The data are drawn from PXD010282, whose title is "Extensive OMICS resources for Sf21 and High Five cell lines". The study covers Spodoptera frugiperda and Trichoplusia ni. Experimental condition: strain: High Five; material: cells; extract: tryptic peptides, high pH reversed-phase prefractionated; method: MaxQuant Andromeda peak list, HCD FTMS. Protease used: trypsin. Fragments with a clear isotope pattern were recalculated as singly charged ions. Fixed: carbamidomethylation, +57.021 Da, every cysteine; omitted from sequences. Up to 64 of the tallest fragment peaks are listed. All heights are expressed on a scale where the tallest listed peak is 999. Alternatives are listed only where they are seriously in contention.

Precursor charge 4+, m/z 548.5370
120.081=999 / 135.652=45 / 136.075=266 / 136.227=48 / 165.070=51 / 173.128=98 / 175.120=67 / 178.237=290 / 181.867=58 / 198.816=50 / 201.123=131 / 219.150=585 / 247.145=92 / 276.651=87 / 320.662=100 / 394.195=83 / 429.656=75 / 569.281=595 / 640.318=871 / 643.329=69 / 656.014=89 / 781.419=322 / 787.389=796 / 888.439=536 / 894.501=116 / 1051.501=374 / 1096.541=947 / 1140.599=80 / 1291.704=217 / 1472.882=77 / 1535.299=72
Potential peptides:
1. VFSLTTHQLLYTFAGEHAR: 90%
Formula: C101H151N27O28; Calculated monoisotopic mass: 2190.1222 Da; Bonds covered: 7 of 18
What each peak is:
120.081=999 = immonium F / 135.652=45 = unassigned / 136.075=266 = immonium Y / 136.227=48 = unassigned / 165.070=51 = unassigned / 173.128=98 = int SL-CO / 175.120=67 = y1+ / 178.237=290 = unassigned / 181.867=58 = unassigned / 198.816=50 = unassigned / 201.123=131 = int SL / 219.150=585 = a2+ / 247.145=92 = b2+ / 276.651=87 = unassigned / 320.662=100 = y6++ / 394.195=83 = y7++ / 429.656=75 = unassigned / 569.281=595 = y5+ / 640.318=871 = y6+ / 643.329=69 = unassigned / 656.014=89 = unassigned / 781.419=322 = unassigned / 787.389=796 = y7+ / 888.439=536 = y8+ / 894.501=116 = unassigned / 1051.501=374 = y9+ / 1096.541=947 = unassigned / 1140.599=80 = unassigned / 1291.704=217 = unassigned / 1472.882=77 = unassigned / 1535.299=72 = unassigned